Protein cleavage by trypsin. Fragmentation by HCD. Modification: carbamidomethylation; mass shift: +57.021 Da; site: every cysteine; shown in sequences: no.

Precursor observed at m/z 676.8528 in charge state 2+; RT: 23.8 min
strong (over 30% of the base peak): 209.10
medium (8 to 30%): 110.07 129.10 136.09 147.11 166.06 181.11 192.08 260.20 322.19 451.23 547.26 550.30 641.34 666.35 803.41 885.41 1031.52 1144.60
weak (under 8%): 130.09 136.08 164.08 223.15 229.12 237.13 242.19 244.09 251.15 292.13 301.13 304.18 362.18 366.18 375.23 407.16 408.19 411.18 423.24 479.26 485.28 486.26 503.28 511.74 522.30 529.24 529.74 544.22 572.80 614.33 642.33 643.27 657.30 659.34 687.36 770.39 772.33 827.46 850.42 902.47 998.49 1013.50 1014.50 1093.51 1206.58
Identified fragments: imm. H = 110.07, y1-H2O+ = 129.10, y1-NH3+ = 130.09, imm. Y = 136.08, y1+ = 147.11, a2+ = 181.11, b2+ = 209.10, int. HL-CO = 223.15, int. EV = 229.12, int. VH = 237.13, y2-H2O+ = 242.19, int. QD = 244.09, int. HL = 251.15, y2+ = 260.20, int. YQ = 292.13, int. HY = 301.13, b3-H2O+ = 304.18, b3+ = 322.19, int. EVH = 366.18, y3+ = 375.23, int. YQD = 407.16, a4+ = 423.24, b4+ = 451.23, int. HLEV = 479.26, y4-H2O+ = 485.28, y4-NH3+ = 486.26, y4+ = 503.28, a5+ = 522.30, int. EVHY = 529.24, int. HYQD = 544.22, b9++ = 547.26, b5+ = 550.30, y9++ = 572.80, y10++ = 641.34, y5+ = 666.35, b6+ = 687.36, y6+ = 803.41, b7+ = 850.42, y7+ = 902.47, y8-H2O+ = 1013.50, y8-H2O+ 13C = 1014.50, y8+ = 1031.52, b9+ = 1093.51, y9+ = 1144.60, b10+ = 1206.58
Proposed sequence: AHLEVHYQDLK
P(correct): 99%
Mods: none
Formula: C61H93N17O18
Calculated mass: 1351.6884 Da
Precursor error: +1.9 ppm
Explained intensity: 80%
Backbone bonds with an ion: 10 of 10
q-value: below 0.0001